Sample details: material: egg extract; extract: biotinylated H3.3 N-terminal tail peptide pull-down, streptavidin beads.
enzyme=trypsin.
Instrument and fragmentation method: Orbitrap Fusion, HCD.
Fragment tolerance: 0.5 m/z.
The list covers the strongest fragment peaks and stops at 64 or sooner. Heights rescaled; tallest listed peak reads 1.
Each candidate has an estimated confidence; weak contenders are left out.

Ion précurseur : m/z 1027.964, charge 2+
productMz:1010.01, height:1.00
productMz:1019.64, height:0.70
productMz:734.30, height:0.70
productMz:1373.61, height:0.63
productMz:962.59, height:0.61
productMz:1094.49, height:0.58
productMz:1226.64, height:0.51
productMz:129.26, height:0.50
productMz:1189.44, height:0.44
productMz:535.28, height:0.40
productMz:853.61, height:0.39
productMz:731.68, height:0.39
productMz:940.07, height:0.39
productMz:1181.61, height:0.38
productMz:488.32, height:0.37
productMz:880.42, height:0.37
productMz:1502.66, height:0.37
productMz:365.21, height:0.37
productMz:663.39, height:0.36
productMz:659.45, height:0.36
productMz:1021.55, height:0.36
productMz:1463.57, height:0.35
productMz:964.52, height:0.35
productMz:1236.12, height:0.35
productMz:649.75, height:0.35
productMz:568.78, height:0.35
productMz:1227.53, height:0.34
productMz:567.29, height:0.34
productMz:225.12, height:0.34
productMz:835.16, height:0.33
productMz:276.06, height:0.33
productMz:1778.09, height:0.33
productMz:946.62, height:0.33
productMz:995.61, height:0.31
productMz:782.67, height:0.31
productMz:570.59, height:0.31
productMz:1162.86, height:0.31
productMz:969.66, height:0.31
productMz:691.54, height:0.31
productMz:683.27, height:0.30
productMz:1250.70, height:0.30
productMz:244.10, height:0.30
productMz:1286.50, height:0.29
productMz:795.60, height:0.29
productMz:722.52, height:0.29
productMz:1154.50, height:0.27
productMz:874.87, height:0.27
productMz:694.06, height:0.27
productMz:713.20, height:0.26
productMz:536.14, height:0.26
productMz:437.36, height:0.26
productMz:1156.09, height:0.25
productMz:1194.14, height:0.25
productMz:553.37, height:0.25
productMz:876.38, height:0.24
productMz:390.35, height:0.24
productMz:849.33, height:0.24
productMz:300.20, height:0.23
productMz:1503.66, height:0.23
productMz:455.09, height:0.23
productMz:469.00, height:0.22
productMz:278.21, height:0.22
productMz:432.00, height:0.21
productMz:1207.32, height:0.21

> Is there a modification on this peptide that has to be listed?
No modifications to list.

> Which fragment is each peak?
663.39 [y5] | 734.30 [y6 +A] | 849.33 [y7 +D] | 1226.64 [y10 +FTE] | 1373.61 [y11 +F] | 1502.66 [y12 +E] | 365.21 [b3 +INH] | 553.37 [b5 +ST] | 535.28 [b5-H2O] | 874.87 [b15-H2O^2+] | 1227.53 [y10 M+1] | 1503.66 [y12 M+1]

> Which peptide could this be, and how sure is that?
INHSTEFFTEDAPYNNR (0.99)